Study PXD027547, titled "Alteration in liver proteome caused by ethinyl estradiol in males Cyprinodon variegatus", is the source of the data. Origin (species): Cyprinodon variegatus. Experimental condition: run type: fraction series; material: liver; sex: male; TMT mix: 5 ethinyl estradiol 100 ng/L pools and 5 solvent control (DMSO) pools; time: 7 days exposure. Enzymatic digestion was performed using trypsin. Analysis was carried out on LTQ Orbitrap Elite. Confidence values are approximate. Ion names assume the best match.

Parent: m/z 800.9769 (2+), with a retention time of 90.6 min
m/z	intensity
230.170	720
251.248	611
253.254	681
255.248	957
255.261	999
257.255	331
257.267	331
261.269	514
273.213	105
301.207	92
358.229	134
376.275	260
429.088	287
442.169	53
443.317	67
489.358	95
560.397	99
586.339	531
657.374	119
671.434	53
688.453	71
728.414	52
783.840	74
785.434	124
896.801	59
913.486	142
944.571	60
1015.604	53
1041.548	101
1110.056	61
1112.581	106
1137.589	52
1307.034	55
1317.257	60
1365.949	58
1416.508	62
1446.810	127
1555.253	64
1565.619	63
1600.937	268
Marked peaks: y1 at 376.275 | y2 at 489.358 | y3 at 560.397 | y4 at 688.453 | y7 at 944.571 | y8 at 1015.604 | b1 at 301.207 | b2 at 358.229 | b4 at 586.339 | b5 at 657.374 | b6 at 728.414 | b7 at 785.434 | b8 at 913.486 | b9 at 1041.548 | b10 at 1112.581 | y4-NH3 at 671.434 | a1 at 273.213 | a3 at 443.317 | prec at 1600.937 | whole tag at 230.170
Rank 1: [TMT6plex]-AGLDAAGQQALK[TMT6plex], 99%
Modifications: a TMT 6/10/11-plex tag on the N-terminus and a TMT 6/10/11-plex tag on K12
Calculated mass: 1599.9350 Da
Explained intensity: 37%
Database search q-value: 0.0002
Source protein: Myoglobin (A0A3Q2CVL6)
Protein positions: 115-126
Protein's organism: Cyprinodon variegatus